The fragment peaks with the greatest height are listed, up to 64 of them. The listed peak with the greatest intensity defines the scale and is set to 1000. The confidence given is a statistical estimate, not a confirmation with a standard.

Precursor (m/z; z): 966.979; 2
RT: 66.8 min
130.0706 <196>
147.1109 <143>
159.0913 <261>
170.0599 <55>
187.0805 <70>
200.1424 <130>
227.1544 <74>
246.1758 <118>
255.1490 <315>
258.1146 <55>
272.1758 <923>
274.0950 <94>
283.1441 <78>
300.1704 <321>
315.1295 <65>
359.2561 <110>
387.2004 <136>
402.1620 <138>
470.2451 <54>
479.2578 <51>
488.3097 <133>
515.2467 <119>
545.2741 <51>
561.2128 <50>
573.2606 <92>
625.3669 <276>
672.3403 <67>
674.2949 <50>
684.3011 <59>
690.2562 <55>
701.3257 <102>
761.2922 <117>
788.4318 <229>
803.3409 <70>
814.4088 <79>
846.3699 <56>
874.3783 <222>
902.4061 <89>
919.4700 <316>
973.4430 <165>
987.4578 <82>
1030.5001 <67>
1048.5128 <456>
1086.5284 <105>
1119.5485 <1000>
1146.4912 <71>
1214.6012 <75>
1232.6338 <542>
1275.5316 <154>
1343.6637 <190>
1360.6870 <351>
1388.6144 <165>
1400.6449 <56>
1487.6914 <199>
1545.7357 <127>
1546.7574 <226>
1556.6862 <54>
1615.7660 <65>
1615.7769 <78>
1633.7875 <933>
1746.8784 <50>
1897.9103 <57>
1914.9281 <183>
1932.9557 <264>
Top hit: WLSGEQLAEMYHELVK (high, 99%)
PTMs: none
Molecular formula: C88H133N21O26S
Calculated monoisotopic mass: 1931.9451 Da
Measured neutral mass: 1931.943 Da
Residues whose order the peaks leave open: G4-E5, E13-V15
What each peak is:
- 147.1109: y1
- 488.3097: y4
- 625.3669: y5
- 788.4318: y6
- 919.4700: y7
- 1048.5128: y8
- 1119.5485: y9
- 1232.6338: y10
- 1360.6870: y11
- 1546.7574: y13
- 1633.7875: y14
- 1746.8784: y15
- 300.1704: b2
- 387.2004: b3
- 573.2606: b5
- 701.3257: b6
- 814.4088: b7
- 1030.5001: y8-H2O
- 1343.6637: y11-NH3
- 672.3403: y11-NH3^2+
- 1615.7769: y14-H2O
- 684.3011: b6-NH3
- 1556.6862: b13-H2O
- 272.1758: a2
- 545.2741: a5
- 1932.9557: p
- 315.1295: internal-GEQ
- 402.1620: internal-SGEQ
- 479.2578: internal-HELV
- 561.2128: internal-EMYH
- 159.0913: immonium W

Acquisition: Protease used: trypsin.